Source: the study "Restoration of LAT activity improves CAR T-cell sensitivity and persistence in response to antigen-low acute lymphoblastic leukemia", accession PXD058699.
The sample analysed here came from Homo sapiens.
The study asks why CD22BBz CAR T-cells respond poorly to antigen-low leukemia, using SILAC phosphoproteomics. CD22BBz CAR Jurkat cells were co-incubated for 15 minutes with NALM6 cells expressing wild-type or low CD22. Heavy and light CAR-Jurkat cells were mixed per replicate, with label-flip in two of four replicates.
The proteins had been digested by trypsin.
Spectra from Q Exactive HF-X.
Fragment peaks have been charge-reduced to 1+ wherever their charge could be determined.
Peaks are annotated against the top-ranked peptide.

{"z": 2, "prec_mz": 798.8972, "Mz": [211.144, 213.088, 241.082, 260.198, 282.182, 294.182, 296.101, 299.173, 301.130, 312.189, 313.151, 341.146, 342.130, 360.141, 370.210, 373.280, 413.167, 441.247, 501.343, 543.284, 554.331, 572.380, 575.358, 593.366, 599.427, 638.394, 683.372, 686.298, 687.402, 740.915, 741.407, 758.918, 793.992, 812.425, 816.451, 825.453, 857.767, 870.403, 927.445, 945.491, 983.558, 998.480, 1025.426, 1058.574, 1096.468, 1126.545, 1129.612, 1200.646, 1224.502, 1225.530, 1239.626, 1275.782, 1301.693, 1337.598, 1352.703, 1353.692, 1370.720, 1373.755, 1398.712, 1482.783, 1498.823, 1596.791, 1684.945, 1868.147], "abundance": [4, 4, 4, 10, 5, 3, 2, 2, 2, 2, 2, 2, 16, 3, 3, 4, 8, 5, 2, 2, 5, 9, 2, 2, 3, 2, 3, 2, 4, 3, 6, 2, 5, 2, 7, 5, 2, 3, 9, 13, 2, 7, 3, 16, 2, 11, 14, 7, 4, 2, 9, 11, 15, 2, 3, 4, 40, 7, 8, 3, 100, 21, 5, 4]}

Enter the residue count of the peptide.
Length: 14 residues.

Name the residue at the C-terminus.
Lysine (K).

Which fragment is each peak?
- y2, 260.198
- y3, 373.280
- y4, 501.343
- y5, 572.380
- y6, 687.402
- y7, 816.451
- y8, 945.491
- y9, 1058.574
- y10, 1129.612
- y11, 1200.646
- y12, 1301.693
- b2, 296.101
- b9, 1025.426
- b10, 1096.468
- b11, 1224.502
- b12, 1337.598
- y13-H3PO4, 1370.720
- b3-H3PO4, 299.173
- b4-H3PO4, 370.210
- b5-H3PO4, 441.247
- b6-H3PO4, 554.331
- b7-H3PO4, 683.372
- b8-H3PO4, 812.425
- b9-H3PO4, 927.445
- b10-H3PO4, 998.480
- b11-H3PO4, 1126.545
- b12-H3PO4, 1239.626
- b13-H3PO4, 1352.703
- precursor, 1596.791

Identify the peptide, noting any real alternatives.
KS[Phospho]TAALEEDAQILK 95%

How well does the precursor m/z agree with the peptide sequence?
Calculation gives m/z 798.8977, hence an error of -0.6 ppm.